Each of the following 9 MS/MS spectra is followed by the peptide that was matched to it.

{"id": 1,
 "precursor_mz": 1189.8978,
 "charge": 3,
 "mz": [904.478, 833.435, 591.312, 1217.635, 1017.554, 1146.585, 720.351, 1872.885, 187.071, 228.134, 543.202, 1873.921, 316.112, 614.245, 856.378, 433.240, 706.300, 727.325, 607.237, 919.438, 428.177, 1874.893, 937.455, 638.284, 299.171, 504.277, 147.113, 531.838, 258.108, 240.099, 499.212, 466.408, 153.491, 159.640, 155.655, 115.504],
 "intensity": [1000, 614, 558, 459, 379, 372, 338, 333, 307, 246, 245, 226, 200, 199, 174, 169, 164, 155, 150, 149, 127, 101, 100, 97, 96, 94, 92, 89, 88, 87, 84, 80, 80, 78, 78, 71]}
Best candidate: GEEQYVFADC[+71.0371]AINIAPDSQDLAEIAIESANTAK
Match confidence: 90%
From protein: Phosphate acetyltransferase (pta, P39646)
Peak annotations: y(1) +K 147.113, y(4) +NTA 433.240, y(5) +A 504.277, y(6) +S 591.312, y(7) +E 720.351, y(8) +I 833.435, y(9) +A 904.478, y(10) +I 1017.554, y(11) +E 1146.585, y(12) +A 1217.635, y(18) 1872.885, b(2) +GE 187.071, b(3) +E 316.112, b(5) +QY 607.237, b(6) +V 706.300, internal IN 228.134, internal EQ-H2O 240.099, internal EQ 258.108, internal AIN 299.171, internal PDSQ 428.177, internal PDSQD 543.202

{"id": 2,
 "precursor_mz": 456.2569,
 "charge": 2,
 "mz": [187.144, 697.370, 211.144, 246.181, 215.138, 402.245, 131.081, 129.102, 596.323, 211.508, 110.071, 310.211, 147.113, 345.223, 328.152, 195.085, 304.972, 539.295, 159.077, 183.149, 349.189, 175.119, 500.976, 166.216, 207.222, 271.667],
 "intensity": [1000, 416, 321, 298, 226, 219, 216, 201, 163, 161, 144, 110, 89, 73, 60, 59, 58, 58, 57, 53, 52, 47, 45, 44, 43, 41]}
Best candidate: TLTGHGIGR
Match confidence: 99%
Calculated monoisotopic mass: 910.4985 Da | From protein: Methionine aminopeptidase 2 (mapB, O34484) | Order not shown by the fragments: T1-L2, G4-H5, I7-G8
Peak annotations: y(1) +R 175.119, y(3) +IG 345.223, y(4) +G 402.245, y(6) +GH 596.323, y(7) +T 697.370, y(7)^2 349.189, b(2) +TL 215.138, a(2) 187.144, internal TG-CO 131.081, internal TG 159.077, internal GH 195.085, Imm-H 110.071

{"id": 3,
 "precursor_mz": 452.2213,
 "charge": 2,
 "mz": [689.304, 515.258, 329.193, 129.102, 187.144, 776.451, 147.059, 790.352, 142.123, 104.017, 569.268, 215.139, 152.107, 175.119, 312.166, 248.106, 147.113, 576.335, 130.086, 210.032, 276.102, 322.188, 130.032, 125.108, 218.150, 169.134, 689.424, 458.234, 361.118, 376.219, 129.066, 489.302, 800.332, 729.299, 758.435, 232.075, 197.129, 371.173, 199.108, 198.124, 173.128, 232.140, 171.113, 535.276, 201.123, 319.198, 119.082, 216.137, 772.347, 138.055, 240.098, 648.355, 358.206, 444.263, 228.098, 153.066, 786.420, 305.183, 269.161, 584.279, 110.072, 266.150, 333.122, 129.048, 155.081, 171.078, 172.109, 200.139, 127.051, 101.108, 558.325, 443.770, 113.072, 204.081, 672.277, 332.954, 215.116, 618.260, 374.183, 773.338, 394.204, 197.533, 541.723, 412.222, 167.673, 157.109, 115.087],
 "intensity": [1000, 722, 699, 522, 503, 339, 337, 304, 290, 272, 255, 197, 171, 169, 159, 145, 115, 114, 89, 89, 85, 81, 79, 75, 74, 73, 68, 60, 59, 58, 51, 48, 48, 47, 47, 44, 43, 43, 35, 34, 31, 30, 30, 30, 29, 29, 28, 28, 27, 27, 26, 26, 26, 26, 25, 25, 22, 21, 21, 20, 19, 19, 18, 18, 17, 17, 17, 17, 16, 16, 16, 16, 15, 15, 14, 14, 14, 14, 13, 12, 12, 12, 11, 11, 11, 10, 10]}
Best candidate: LTC[+71.0371]GEPGR
Match confidence: 90%
From protein: Uncharacterized isochorismatase family protein PncA (pncA, O32091)
Peak annotations: y(1) +R 175.119, y(2) +G 232.140, y(3) +P 329.193, y(4) +E 458.234, y(5) +G 515.258, y(6) +C[+71.0371] 689.304, y(7) +T 790.352, b(2) +LT 215.139, y(1)-H2O 157.109, y(2)-NH3 215.116, y(3)-NH3 312.166, y(6)-NH3 672.277, y(7)-H2O 772.347, b(2)-H2O 197.129, b(3)-H2O 371.173, a(2) 187.144, internal PG 155.081, internal C[+71.0371]G-CO 204.081, internal C[+71.0371]G 232.075, internal TC[+71.0371]-CO 248.106, internal TC[+71.0371] 276.102, internal TC[+71.0371]G 333.122, internal C[+71.0371]GE 361.118

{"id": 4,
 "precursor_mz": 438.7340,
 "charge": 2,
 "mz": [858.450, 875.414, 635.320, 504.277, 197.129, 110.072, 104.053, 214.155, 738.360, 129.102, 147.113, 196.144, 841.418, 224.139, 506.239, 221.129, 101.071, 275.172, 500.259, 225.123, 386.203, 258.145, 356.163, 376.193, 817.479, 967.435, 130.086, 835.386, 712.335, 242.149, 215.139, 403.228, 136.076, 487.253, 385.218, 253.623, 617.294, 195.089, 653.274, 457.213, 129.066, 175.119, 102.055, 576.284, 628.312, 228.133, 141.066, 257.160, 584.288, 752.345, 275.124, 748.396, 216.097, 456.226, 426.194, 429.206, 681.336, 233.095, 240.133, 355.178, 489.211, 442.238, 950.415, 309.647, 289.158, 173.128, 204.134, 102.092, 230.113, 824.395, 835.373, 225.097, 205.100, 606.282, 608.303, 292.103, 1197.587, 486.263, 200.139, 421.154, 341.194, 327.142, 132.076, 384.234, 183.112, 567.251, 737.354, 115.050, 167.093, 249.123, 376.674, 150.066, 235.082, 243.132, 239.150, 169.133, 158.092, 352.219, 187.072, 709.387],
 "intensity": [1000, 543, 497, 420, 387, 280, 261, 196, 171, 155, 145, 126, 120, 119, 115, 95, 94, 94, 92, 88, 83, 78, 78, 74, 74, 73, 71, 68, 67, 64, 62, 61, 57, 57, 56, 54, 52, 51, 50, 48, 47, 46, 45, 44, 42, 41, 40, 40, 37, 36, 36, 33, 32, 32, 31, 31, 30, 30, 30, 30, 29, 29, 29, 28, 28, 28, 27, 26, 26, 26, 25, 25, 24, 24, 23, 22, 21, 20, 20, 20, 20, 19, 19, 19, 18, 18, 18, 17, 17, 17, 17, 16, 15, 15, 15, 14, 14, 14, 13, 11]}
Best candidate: QLMTQQK
Match confidence: 99%
Calculated monoisotopic mass: 875.4535 Da | From protein: Transcriptional regulatory protein ComA (comA, P14204) | Order not shown by the fragments: none
Peak annotations: y(1) +K 147.113, y(2) +Q 275.172, y(3) +Q 403.228, y(4) +T 504.277, y(5) +M 635.320, y(6) +L 748.396, b(2) +QL 242.149, y(1)-H2O 129.102, y(1)-NH3 130.086, y(2)-H2O 257.160, y(2)-NH3 258.145, y(3)-H2O 385.218, y(3)-NH3 386.203, y(4)-H2O 486.263, y(4)-NH3 487.253, y(5)-NH3^2 309.647, b(2)-H2O 224.139, b(2)-NH3 225.123, b(3)-H2O 355.178, b(3)-NH3 356.163, b(4)-H2O 456.226, b(4)-NH3 457.213, b(5)-H2O 584.288, b(6)-H2O 712.335, a(1) 101.071, a(2) 214.155, internal MTQQ 489.211, Imm-M 104.053

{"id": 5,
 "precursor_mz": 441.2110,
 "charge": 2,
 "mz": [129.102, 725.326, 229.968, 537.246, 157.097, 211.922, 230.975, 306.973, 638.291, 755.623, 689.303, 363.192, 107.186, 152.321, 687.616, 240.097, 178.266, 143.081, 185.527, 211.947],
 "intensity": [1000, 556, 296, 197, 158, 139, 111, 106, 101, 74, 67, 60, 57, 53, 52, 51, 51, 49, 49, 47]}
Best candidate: GVSTC[+71.0371]STR
Match confidence: 90%
Peak annotations: y(3) +STR 363.192, y(4) +C[+71.0371] 537.246, y(5) +T 638.291, y(6) +S 725.326, b(2) +GV 157.097, b(7)-H2O 689.303, a(2) 129.102

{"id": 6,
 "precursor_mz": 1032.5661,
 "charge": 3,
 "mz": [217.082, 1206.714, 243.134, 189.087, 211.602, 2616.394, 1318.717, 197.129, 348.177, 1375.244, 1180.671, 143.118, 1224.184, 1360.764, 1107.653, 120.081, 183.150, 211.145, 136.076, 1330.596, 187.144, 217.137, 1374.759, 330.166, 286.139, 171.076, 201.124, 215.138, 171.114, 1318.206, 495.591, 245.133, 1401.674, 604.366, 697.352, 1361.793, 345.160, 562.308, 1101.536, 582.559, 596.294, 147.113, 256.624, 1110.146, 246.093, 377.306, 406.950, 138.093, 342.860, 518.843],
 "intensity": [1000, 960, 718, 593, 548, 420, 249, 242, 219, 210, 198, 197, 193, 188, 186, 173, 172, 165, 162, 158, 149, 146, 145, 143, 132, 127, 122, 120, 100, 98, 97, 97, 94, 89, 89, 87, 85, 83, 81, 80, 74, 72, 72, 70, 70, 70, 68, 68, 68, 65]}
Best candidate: GLDVGSVRLPLVPLTEDERLSLSSTISEL
Match confidence: 90%
Calculated monoisotopic mass: 3094.6762 Da | From protein: 4-hydroxy-tetrahydrodipicolinate synthase (dapA, Q04796) | Order not shown by the fragments: G1-L2, V4-L11, P13-L22, S27-L29
Peak annotations: y(3) +SEL 348.177, y(5) +TI 562.308, b(2) +GL 171.114, b(3) +D 286.139, b(11) 1107.653, b(12) +V 1206.714, b(22)^2 1180.671, b(23)^2 +S 1224.184, b(25)^2 +ST 1318.206, b(26)^2 +I 1374.759, y(2)-H2O 243.134, y(3)-H2O 330.166, y(24)-H2O^2 1318.717, a(2) 143.118

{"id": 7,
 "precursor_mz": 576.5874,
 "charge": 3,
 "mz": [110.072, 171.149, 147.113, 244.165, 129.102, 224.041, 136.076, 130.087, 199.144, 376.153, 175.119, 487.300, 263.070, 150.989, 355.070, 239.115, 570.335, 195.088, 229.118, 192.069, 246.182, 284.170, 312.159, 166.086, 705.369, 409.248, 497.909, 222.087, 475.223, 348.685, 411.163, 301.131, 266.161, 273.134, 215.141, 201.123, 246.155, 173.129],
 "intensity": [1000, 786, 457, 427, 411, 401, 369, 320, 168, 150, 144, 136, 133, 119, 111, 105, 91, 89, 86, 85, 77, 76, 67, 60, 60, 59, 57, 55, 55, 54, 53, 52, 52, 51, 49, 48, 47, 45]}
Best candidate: THGDYSTNM[Oxidation]AM[Oxidation]QLAR
Match confidence: 90%
Calculated monoisotopic mass: 1726.7403 Da | From protein: Arginine--tRNA ligase (argS, P46906) | Order not shown by the fragments: T1-H2, G3-D4, Y5-M9, A10-M11, Q12-L13
Peak annotations: y(1) +R 175.119, y(2) +A 246.155, y(4) +QL 487.300, y(6) +AM[Oxidation] 705.369, b(2) +TH 239.115, b(4) +GD 411.163, y(5)-CH4SO 570.335, y(8)-NH3^2 475.223, Imm-H 110.072, Imm-Y 136.076

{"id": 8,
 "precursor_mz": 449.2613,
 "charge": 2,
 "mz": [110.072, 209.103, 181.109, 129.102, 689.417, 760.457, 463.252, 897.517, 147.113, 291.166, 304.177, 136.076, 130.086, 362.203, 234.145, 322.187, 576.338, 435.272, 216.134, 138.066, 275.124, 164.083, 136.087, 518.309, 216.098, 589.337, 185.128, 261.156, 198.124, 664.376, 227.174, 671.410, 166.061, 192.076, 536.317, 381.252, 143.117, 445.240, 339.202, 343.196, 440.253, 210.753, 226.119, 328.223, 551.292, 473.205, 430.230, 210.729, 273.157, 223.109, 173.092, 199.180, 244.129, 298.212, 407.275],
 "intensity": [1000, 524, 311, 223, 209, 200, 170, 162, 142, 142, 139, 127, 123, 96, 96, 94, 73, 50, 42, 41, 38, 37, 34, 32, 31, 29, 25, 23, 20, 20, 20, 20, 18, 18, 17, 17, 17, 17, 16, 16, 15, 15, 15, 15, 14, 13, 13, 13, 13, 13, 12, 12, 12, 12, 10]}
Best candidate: HALITAGSK
Match confidence: 99%
Calculated monoisotopic mass: 896.5080 Da | From protein: Putative oxidoreductase YtkK (ytkK, O34308) | Order not shown by the fragments: none
Peak annotations: y(1) +K 147.113, y(2) +S 234.145, y(3) +G 291.166, y(4) +A 362.203, y(5) +T 463.252, y(6) +I 576.338, y(7) +L 689.417, y(8) +A 760.457, b(2) +HA 209.103, b(3) +L 322.187, b(4) +I 435.272, b(5) +T 536.317, b(7) +AG 664.376, y(1)-H2O 129.102, y(1)-NH3 130.086, y(2)-H2O 216.134, y(3)-H2O 273.157, y(4)-NH3^2 173.092, y(5)-H2O 445.240, y(7)-H2O 671.410, b(5)-H2O 518.309, a(2) 181.109, a(4) 407.275, prec-H2O^2 440.253, prec 897.517, internal AL 185.128, internal LI-CO 199.180, internal AGS 216.098, internal LI 227.174, internal ALI 298.212, internal LIT 328.223, internal ITAG 343.196, Imm-H 110.072

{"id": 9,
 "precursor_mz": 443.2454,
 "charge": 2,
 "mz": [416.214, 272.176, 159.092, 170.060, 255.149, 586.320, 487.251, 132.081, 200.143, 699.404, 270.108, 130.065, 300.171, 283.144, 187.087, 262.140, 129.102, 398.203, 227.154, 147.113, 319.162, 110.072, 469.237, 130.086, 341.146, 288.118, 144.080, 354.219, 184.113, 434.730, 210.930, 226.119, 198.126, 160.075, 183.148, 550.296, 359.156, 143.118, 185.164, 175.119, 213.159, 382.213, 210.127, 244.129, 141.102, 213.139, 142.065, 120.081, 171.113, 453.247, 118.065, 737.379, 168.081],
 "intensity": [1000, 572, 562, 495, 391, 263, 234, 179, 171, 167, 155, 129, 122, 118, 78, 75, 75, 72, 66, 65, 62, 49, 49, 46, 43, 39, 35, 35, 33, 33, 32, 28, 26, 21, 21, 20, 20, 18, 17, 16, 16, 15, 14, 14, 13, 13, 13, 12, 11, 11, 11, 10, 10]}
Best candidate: WLVAPGDK
Match confidence: 99%
Calculated monoisotopic mass: 884.4756 Da | From protein: Lipoamide acyltransferase component of branched-chain alpha-keto acid dehydrogenase complex (bfmBB, P37942) | Order not shown by the fragments: none
Peak annotations: y(1) +K 147.113, y(2) +D 262.140, y(3) +G 319.162, y(4) +P 416.214, y(5) +A 487.251, y(5)^2 244.129, y(6) +V 586.320, y(7) +L 699.404, b(2) +WL 300.171, y(1)-H2O 129.102, y(1)-NH3 130.086, y(4)-H2O 398.203, y(5)-H2O 469.237, a(2) 272.176, prec-NH3^2 434.730, internal VA-CO 143.118, internal VA 171.113, internal LV-CO 185.164, internal LV 213.159, internal APG 226.119, internal PGD 270.108, internal APGD 341.146, Imm-W 159.092

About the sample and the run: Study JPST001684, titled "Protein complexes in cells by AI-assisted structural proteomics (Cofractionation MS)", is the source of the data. The sample comes from Bacillus subtilis subsp. subtilis str. 168. Peptides were produced with trypsin as the protease. The spectra were recorded on Q Exactive.